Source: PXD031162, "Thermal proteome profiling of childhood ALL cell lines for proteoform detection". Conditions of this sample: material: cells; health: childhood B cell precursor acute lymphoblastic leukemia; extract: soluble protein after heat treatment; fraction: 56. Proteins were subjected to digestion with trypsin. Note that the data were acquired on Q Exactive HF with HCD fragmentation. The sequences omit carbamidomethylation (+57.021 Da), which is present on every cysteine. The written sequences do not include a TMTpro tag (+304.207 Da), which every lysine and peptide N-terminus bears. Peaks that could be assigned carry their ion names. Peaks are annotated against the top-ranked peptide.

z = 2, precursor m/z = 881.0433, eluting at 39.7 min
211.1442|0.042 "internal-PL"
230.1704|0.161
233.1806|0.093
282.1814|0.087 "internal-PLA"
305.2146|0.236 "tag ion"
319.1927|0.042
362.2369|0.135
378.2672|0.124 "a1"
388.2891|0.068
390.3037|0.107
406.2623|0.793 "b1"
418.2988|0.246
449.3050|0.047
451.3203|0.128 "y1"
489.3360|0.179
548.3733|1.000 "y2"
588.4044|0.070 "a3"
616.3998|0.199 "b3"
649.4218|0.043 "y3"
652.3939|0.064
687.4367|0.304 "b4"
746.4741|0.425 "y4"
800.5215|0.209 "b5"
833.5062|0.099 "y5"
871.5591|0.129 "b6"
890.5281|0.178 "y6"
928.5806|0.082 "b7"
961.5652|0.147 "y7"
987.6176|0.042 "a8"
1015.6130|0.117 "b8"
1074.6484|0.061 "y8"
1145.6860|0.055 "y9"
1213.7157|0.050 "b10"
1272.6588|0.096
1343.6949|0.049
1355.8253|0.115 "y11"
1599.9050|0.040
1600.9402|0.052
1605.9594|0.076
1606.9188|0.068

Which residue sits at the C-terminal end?
Lysine, K.

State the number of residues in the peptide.
A total of 12 residues.

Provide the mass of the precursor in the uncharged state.
M = (m/z − 1.00728) × 2 = 1760.072 Da.

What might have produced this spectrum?
TPLALAGSPTPK (confidence 0.99)

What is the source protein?
Protein Wiz (WIZ, O95785), residues 989 to 1000.

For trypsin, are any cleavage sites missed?
It has none.